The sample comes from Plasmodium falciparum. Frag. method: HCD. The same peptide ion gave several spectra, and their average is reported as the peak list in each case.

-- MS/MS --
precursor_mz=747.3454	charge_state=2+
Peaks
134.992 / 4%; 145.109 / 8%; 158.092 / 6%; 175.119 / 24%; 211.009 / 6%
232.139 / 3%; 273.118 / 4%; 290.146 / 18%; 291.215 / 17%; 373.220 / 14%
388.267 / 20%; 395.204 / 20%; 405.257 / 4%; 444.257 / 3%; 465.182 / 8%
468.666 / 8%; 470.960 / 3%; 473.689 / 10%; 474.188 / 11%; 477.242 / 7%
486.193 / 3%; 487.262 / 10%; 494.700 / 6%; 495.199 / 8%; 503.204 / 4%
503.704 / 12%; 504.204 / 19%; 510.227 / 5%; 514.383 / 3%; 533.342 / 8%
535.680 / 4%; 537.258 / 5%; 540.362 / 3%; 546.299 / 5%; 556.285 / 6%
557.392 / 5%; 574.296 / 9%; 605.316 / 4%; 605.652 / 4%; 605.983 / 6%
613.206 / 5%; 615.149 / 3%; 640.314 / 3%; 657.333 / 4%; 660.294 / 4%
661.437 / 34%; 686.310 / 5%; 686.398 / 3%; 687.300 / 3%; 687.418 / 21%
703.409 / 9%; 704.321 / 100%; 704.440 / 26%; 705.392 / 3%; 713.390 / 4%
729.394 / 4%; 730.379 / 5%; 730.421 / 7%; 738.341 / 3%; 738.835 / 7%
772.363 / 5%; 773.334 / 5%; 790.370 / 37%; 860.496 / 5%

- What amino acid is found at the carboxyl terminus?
  Arginine, R.

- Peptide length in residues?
  12 residues long.

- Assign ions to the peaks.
  175.119 y_1; 290.146 y_2; 704.321 y_6; 373.220 b_2; 487.262 b_3; 574.296 b_4; 790.370 b_6; 158.092 y_1-NH3; 273.118 y_2-NH3; 686.310 y_6-H2O; 687.300 y_6-NH3; 556.285 b_4-H2O; 657.333 b_5-H2O; 772.363 b_6-H2O; 546.299 a_4; 738.341 precursor-H2O^2+; 738.835 precursor-NH3^2+; 145.109 intact tag

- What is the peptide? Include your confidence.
  [+144.1021]-IDNSTDPTTDDR
Confidence: 99%

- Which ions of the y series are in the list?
  y1, y2 and y6.

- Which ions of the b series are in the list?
  b2, b3, b4 and b6.

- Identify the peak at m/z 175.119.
  The signal at m/z 175.119 corresponds to y_1, namely the last residue (R), charge 1+.